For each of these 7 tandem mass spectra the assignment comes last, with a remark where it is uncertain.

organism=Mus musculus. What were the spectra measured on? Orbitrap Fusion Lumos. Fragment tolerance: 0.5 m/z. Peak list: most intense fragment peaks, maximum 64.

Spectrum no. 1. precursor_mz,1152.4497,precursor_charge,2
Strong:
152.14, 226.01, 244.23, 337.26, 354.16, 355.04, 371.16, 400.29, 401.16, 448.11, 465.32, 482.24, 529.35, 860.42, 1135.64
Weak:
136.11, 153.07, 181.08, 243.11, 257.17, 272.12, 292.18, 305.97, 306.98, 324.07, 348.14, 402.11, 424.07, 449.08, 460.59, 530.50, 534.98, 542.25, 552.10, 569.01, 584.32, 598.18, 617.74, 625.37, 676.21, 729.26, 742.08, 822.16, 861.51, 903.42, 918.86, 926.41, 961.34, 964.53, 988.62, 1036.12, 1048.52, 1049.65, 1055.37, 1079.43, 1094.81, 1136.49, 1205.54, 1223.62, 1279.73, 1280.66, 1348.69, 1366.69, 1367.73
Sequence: [Gln->pyro-Glu]-QNQQSS[Phospho]SDSGSSSTSEDERPK (40%); else [Gln->pyro-Glu]-QNQQSSS[Phospho]DSGSSSTSEDERPK (35%); else [Gln->pyro-Glu]-QNQQS[Phospho]SSDSGSSSTSEDERPK (10%); else [Gln->pyro-Glu]-QNQQSSSDS[Phospho]GSSSTSEDERPK (5%)
These differ only in where the modification sits.
Species: Mus musculus | Observed mass: 2302.885 Da
Assignments (first sequence):
m/z 226.01: b2
m/z 244.23: y2
m/z 354.16: b3
m/z 355.04: b3 isotope
m/z 400.29: y3
m/z 482.24: b4
m/z 529.35: y4
m/z 530.50: y4 isotope
m/z 860.42: y7
m/z 861.51: y7 isotope
m/z 961.34: y8
m/z 1048.52: y9
m/z 1079.43: b20++
m/z 1135.64: y10
m/z 1136.49: y10 isotope
m/z 1205.54: y11-NH3
m/z 1279.73: y12
m/z 1366.69: y13
m/z 1367.73: y13 isotope

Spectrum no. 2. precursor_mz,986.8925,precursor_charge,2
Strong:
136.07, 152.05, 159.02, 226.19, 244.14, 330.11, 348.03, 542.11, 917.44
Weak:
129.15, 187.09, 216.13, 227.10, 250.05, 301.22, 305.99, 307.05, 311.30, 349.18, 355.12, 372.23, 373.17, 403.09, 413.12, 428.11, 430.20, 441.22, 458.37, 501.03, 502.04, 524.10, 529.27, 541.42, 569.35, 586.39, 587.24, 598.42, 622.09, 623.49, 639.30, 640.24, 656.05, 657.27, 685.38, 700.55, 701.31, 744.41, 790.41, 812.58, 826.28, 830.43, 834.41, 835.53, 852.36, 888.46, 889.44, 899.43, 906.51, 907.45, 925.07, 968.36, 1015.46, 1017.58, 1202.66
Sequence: SVNEENGEVSEDQS[Phospho]QNK (80%); else SVNEENGEVS[Phospho]EDQSQNK (15%)
These differ only in where the modification sits.
Species: Mus musculus | Observed mass: 1971.770 Da
Assignments (first sequence):
m/z 129.15: y1-H2O
m/z 159.02: a2
m/z 187.09: b2
m/z 244.14: y2-NH3
m/z 301.22: b3
m/z 372.23: y3-NH3
m/z 413.12: b4-NH3
m/z 430.20: b4
m/z 458.37: y4-H3PO4
m/z 542.11: b5-NH3
m/z 586.39: y5-H3PO4
m/z 587.24: y5-H3PO4 isotope
m/z 701.31: y6-H3PO4
m/z 830.43: y7-H3PO4
m/z 917.44: y8-H3PO4
m/z 1015.46: y8
m/z 1202.66: y11-H3PO4

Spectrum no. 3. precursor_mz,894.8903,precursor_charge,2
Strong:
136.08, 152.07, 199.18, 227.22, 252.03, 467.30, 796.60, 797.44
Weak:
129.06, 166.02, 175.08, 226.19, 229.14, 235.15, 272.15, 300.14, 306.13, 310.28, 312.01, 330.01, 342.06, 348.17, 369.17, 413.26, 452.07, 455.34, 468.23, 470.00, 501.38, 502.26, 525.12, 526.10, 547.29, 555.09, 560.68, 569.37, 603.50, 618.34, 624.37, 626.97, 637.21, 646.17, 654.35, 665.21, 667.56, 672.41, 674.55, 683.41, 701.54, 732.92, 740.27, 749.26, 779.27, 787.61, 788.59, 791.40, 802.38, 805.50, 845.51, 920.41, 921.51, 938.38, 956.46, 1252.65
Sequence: no peptide assigned
Observed mass: 1787.766 Da

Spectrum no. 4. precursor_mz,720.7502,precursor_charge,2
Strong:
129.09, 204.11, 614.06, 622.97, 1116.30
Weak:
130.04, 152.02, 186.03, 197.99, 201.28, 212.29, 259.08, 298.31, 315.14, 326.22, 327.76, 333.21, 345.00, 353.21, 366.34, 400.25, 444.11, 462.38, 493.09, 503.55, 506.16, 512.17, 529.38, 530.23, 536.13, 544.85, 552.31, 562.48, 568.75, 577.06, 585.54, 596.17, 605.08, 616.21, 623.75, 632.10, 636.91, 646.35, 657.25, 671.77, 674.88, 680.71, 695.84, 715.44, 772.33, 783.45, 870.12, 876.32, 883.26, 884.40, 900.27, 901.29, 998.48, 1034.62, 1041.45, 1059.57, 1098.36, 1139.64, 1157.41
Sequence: KGSAEGS[Phospho]S[Phospho]DEEGK (65%); else KGS[Phospho]AEGSS[Phospho]DEEGK (20%); else KGS[Phospho]AEGS[Phospho]SDEEGK (10%)
These differ only in where the modification sits.
Species: Mus musculus | Observed mass: 1439.486 Da
Assignments (first sequence):
m/z 129.09: y1-H2O
m/z 204.11: y2
m/z 315.14: y3-H2O
m/z 326.22: b4-H2O
m/z 333.21: y3
m/z 444.11: y4-H2O
m/z 462.38: y4
m/z 512.17: b6-H2O
m/z 577.06: y5
m/z 646.35: y6-H3PO4
m/z 870.12: y8-H3PO4
m/z 1157.41: y11-H3PO4

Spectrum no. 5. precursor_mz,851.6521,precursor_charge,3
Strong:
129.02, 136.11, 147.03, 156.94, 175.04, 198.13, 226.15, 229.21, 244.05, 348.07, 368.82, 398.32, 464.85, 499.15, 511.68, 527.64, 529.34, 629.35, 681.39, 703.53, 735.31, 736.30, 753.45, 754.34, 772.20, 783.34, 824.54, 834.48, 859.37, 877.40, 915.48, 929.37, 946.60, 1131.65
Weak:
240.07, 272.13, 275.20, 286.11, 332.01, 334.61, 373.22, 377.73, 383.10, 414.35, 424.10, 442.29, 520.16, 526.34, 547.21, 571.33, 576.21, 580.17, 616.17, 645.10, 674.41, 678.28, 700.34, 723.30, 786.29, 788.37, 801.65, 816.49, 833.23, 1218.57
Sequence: no peptide assigned
Observed mass: 2551.934 Da

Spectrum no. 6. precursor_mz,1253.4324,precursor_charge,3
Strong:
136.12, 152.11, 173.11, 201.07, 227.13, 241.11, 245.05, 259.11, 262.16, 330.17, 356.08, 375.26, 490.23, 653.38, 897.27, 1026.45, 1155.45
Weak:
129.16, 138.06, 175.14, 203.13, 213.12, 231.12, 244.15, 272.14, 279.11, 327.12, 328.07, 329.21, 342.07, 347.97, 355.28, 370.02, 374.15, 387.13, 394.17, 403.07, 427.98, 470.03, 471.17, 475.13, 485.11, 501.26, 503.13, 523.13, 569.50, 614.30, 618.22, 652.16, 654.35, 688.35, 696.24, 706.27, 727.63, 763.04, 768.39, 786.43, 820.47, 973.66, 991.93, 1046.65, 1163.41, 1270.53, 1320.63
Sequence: not identified
Observed mass: 3757.275 Da

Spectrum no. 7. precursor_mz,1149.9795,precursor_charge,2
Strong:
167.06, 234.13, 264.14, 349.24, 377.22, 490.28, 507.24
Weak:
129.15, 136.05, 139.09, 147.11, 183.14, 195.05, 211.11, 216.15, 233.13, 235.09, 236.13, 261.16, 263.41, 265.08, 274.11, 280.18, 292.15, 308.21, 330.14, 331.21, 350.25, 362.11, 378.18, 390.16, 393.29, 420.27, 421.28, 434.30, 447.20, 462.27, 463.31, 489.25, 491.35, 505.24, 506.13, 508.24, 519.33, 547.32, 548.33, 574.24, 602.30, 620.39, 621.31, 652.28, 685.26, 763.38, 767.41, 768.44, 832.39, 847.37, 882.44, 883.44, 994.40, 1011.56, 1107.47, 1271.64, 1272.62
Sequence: SPPLLGS[Phospho]ES[Phospho]PYEDFLSADSK (55%); else S[Phospho]PPLLGSES[Phospho]PYEDFLSADSK (40%)
These differ only in where the modification sits.
Species: Mus musculus | Observed mass: 2297.944 Da
Assignments (first sequence):
m/z 129.15: y1-H2O
m/z 136.05: Y immonium
m/z 147.11: y1
m/z 167.06: b2-H2O
m/z 216.15: y2-H2O
m/z 234.13: y2
m/z 264.14: b3-H2O
m/z 349.24: y3
m/z 350.25: y3 isotope
m/z 377.22: b4-H2O
m/z 378.18: b4-H2O isotope
m/z 420.27: y4
m/z 489.25: y5-H2O
m/z 490.28: b5-H2O or y5-NH3
m/z 507.24: y5
m/z 547.32: b6-H2O
m/z 602.30: y6-H2O
m/z 620.39: y6
m/z 621.31: y6 isotope
m/z 763.38: b8-H3PO4
m/z 767.41: y7
m/z 768.44: y7 isotope
m/z 847.37: y15-H3PO4++
m/z 882.44: y8
m/z 883.44: y8 isotope
m/z 994.40: y9-NH3
m/z 1011.56: y9
m/z 1107.47: b10-H2O
m/z 1271.64: y11
m/z 1272.62: y11 isotope